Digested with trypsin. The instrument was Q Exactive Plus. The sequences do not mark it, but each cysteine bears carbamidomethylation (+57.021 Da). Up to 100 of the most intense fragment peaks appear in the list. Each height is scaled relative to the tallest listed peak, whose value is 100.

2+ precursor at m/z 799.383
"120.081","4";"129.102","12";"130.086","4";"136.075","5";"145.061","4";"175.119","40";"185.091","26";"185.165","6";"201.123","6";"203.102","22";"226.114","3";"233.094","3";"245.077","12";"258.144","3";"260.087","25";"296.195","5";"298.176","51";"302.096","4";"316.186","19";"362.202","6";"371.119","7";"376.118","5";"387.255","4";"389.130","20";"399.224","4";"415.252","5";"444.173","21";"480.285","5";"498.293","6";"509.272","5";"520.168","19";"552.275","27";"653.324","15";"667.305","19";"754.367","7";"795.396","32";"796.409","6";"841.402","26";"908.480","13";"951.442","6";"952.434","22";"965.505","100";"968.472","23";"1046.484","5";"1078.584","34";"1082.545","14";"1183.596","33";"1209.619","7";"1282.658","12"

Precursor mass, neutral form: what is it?
With 1.00728 as the proton mass, (m/z − 1.00728) × 2 = 1596.751 Da.

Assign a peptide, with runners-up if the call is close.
{"SGDEMIGLKDYVDR": "99%"}

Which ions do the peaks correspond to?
{"Y immonium": 136.075, "b2": 145.061, "y1": 175.119, "internal-DE": 245.077, "b3": 260.087, "internal-GDE": 302.096, "b4-H2O": 371.119, "internal-DEM": 376.118, "b4": 389.130, "b5": 520.168, "y4": 552.275, "y5": 667.305, "y6": 795.396, "y7": 908.480, "y8": 965.505, "b10": 1046.484, "y9": 1078.584, "y10": 1209.619}
Apparently also in the isolation window: TTLVTIQSTGSFSQK (2+, m/z 799.42): b2 203.102, b3 316.186, y3 362.202, b4 415.252, y4 509.272, y6 653.324, y7 754.367, y8 841.402, y10 1082.545, y11 1183.596, y12 1282.658